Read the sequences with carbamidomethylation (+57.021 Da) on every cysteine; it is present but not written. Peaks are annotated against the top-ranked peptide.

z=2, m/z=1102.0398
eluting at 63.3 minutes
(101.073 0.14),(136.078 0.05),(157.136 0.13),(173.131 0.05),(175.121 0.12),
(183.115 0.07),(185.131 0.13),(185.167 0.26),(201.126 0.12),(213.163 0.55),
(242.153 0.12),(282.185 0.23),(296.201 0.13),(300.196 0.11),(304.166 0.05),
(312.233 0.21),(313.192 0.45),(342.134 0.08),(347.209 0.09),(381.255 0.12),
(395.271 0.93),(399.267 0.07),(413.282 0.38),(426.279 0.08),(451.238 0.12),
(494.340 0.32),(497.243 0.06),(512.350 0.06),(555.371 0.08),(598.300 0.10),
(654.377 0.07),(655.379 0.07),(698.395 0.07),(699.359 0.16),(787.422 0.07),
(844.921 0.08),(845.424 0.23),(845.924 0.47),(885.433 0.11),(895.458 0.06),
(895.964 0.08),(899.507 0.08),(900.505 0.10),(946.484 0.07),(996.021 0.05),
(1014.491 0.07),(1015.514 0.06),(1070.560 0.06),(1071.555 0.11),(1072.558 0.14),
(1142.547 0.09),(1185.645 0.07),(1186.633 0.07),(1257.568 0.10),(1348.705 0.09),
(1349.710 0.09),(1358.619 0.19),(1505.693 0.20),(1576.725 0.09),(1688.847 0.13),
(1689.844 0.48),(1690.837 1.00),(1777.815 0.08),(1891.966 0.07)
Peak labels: y1+ 175.121, y2+ 304.166, y3+ 451.238, y4+ 598.300, y5+ 699.359, y6+ 885.433, y7+ 1014.491, y8+ 1142.547, y9+ 1257.568, y10+ 1358.619, y11+ 1505.693, y12+ 1576.725, y14+ 1777.815, b2+ 185.131, b3+ 313.192, b4+ 426.279, b7+ 698.395, a2+ 157.136, Imm-Q 101.073
Candidate: AIQLSNAFTDQEWTFFER (prob. 99%)
PTMs: none
Formula: C101H143N25O31
Calculated mass: 2202.0382 Da
Precursor mass error: +12.2 ppm
Intensity explained: 24%
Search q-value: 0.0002
Protein's organism: Carnobacterium divergens
Precursor neutral mass: 2202.065 Da
Order taken from the database: A1-I2, S5-N6

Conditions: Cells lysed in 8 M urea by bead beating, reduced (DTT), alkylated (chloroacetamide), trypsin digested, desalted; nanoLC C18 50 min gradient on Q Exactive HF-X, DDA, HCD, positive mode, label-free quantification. Experimental condition: material: bacterial cells; medium: meat simulation medium; time: exponential growth phase. enzyme=trypsin. Data were collected with HCD fragmentation on Q Exactive HF-X.